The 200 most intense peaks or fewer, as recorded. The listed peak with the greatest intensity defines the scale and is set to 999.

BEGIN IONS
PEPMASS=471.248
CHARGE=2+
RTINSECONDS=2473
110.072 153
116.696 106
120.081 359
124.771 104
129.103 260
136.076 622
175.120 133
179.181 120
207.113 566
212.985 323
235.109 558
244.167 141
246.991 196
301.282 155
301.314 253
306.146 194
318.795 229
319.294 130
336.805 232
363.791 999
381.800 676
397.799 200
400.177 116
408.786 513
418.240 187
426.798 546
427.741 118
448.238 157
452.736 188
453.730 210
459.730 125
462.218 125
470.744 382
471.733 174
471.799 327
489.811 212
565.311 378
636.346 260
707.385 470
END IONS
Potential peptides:
* AYAAFSVGR (near certain, 99%)
Modified residues: none
Calculated monoisotopic mass: 940.4767 Da
Bonds covered: 5 of 8
Protein's organism: Homo sapiens
Neutral mass: 940.481 Da
Order not fixed by the main ion series: A1-Y2, S6-G8
What each peak is: 120.081 -> imm F; 136.076 -> imm Y; 175.120 -> y1; 207.113 -> a2; 235.109 -> b2; 306.146 -> b3; 418.240 -> y4; 565.311 -> y5; 636.346 -> y6; 707.385 -> y7

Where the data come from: The analysed material came from Homo sapiens. Conditions of this sample: material: articular cartilage; clinical group: normal (Collins grade 0-1); treatment: no treatment; time: 21 days culture; medium: low-glucose phenol red-free DMEM. Peptides were generated by digestion with trypsin. Measured on Q Exactive HF-X (HCD).